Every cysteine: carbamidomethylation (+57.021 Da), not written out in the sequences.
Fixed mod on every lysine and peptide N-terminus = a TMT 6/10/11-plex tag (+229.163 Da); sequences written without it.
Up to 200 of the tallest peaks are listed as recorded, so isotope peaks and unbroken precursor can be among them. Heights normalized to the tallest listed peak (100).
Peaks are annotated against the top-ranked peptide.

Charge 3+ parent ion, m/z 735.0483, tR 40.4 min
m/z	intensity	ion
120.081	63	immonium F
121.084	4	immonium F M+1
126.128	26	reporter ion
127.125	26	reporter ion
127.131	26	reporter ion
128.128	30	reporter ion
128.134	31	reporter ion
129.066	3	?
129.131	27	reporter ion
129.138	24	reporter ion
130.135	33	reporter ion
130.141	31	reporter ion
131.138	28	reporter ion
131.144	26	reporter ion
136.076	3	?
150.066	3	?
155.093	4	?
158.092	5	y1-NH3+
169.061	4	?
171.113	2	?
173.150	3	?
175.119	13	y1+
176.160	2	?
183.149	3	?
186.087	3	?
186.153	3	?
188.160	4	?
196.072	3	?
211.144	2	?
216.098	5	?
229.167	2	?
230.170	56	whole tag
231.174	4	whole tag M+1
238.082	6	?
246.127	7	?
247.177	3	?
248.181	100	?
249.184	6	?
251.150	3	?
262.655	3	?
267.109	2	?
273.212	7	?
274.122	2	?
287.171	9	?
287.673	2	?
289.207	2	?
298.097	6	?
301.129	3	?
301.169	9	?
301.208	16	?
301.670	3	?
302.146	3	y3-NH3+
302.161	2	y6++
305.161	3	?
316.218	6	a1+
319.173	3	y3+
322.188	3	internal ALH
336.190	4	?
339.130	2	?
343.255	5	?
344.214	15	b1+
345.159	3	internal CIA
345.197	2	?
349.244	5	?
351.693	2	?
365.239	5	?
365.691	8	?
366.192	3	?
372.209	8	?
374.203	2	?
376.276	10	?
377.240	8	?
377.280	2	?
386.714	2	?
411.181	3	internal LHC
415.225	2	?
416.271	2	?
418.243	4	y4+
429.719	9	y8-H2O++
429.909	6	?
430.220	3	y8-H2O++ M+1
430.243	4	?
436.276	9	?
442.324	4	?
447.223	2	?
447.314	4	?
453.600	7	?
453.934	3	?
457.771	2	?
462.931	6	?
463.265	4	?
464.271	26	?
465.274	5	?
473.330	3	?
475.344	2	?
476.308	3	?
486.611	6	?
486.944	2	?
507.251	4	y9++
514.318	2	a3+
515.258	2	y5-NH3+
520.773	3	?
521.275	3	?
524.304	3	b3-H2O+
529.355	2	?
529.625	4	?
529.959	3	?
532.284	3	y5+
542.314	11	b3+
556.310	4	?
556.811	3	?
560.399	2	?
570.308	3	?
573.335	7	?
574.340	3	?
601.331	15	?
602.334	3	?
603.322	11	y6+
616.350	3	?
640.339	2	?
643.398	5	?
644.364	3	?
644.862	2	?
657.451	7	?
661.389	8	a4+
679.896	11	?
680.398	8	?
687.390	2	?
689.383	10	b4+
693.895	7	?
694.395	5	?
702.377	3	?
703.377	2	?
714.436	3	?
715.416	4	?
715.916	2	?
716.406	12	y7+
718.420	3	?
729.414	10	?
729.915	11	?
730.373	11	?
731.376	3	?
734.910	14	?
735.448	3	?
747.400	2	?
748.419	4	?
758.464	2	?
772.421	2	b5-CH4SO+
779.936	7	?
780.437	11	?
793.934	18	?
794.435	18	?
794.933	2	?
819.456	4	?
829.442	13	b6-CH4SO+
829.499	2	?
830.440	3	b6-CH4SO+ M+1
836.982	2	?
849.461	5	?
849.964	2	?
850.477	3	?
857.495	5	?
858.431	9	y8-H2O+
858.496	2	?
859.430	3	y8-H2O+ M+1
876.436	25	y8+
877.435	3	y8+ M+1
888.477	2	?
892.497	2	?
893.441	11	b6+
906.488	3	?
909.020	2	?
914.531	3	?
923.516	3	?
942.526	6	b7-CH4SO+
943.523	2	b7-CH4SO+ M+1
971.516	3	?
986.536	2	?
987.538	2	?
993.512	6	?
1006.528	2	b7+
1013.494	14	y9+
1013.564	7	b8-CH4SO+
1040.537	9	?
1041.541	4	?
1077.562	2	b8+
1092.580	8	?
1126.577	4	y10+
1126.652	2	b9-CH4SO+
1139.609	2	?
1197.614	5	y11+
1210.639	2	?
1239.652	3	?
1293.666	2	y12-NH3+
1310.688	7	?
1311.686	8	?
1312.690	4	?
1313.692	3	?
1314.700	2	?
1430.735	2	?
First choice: NPTFM(ox)GLALHCIANVGSR
ID confidence: 99%
Modifications: oxidation on M5
Calculated monoisotopic mass: 2202.1241 Da
Precursor error: -0.5 ppm
Explained intensity: 48%
Backbone bonds with an ion: 14 of 17
Source protein: AP-2 complex subunit alpha-2 (Ap2a2, P18484)
Order not fixed by the main ion series: P2-T3, M5-G6, G16-S17

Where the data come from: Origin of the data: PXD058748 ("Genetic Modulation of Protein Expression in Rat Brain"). Organism of origin: Rattus norvegicus. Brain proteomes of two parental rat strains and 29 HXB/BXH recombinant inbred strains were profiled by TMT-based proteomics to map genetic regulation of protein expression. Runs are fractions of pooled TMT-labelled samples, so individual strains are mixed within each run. Experimental condition: material: whole brain. Digestion enzyme: trypsin. The mass spectrometer used was Orbitrap Fusion, with HCD as the fragmentation method.